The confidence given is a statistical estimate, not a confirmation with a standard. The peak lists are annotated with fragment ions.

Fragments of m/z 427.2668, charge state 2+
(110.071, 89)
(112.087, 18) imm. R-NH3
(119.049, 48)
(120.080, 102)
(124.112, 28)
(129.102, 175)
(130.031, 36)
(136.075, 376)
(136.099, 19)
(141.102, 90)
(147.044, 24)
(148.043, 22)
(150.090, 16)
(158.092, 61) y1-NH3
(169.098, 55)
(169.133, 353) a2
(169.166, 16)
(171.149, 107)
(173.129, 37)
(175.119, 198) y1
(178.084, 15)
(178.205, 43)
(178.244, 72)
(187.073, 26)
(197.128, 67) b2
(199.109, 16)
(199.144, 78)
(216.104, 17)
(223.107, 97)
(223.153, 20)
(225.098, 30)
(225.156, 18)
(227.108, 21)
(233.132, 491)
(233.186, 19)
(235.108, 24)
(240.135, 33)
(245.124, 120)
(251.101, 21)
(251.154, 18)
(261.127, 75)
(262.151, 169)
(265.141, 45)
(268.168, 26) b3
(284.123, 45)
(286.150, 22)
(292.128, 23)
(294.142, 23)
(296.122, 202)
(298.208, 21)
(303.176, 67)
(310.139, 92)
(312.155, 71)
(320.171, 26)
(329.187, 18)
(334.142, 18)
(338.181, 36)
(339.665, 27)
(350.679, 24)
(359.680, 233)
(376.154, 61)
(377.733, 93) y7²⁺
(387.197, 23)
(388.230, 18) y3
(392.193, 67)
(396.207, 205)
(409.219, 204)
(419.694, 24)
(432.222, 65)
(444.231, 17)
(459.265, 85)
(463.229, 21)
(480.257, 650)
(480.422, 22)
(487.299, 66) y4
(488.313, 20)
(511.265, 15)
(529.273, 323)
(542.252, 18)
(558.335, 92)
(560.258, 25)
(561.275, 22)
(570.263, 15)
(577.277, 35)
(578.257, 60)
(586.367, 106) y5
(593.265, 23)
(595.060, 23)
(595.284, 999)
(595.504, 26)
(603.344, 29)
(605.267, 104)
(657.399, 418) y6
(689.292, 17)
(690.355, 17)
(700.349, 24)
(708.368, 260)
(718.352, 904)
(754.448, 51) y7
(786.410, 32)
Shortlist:
1) VPAVVNVR (prob. 0.98)
Intensity explained: 15%
Source protein: Uncharacterized protein (I4F81_011330, A0ACC3CG96)
Observed mass: 852.519 Da
Stretches of unproven order: N6-V7
Probable co-eluting peptide: M(ox)LDAFSR (2+, m/z 428.21): 261.127 -> b2, 262.151 -> y2, 376.154 -> b3, 409.219 -> y3, 480.257 -> y4, 595.284 -> y5, 708.368 -> y6

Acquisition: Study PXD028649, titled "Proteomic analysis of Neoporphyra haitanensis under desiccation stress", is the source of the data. The sample was obtained from Pyropia haitanensis. Freeze-dried thalli lysed in SDT buffer, acetone-precipitated, trypsin-digested, desalted; peptides fractionated and analysed by nano-LC (Easy-nLC 1200, PepMap C18) MS/MS on an Orbitrap Fusion Lumos; label-free quantification. The digesting enzyme was trypsin. The instrument was Orbitrap Fusion Lumos, and the fragmentation method was HCD.